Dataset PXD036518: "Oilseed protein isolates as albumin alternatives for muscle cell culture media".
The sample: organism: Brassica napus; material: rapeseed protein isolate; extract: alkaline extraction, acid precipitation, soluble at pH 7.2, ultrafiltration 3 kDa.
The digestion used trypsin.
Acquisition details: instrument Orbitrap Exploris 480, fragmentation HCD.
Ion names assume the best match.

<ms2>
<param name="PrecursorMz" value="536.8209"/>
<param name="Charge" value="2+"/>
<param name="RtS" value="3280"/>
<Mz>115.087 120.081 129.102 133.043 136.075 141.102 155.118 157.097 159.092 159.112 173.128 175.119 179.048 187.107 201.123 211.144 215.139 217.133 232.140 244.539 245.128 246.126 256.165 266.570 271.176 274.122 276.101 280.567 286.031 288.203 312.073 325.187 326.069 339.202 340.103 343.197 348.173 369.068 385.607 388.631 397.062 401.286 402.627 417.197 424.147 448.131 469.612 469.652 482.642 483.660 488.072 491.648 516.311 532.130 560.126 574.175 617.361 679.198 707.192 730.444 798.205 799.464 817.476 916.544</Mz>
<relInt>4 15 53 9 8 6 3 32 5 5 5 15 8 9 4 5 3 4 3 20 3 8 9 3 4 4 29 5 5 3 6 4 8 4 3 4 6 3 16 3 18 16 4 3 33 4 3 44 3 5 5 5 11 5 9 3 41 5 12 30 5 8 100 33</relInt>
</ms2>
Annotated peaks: 129.102 (a2), 157.097 (b2), 159.112 (internal VS-CO), 173.128 (internal SL-CO), 175.119 (y1), 187.107 (internal VS), 201.123 (internal SL), 215.139 (internal LT), 256.165 (b3), 271.176 (y2-NH3), 288.203 (y2), 325.187 (b4-H2O), 343.197 (b4), 401.286 (y3), 417.197 (internal SLTD), 516.311 (y4), 617.361 (y5), 730.444 (y6), 799.464 (y7-H2O), 817.476 (y7), 916.544 (y8)
First choice: GVVSLTDIIR
Match probability: 99%
Chemical formula: C47H85N13O15
Theoretical neutral mass: 1071.6288 Da
Mass error: -1.5 ppm
Intensity explained: 52%
Bonds covered: 8 of 9
Precursor neutral mass: 1071.627 Da
Residues the ladder does not order: G1-V2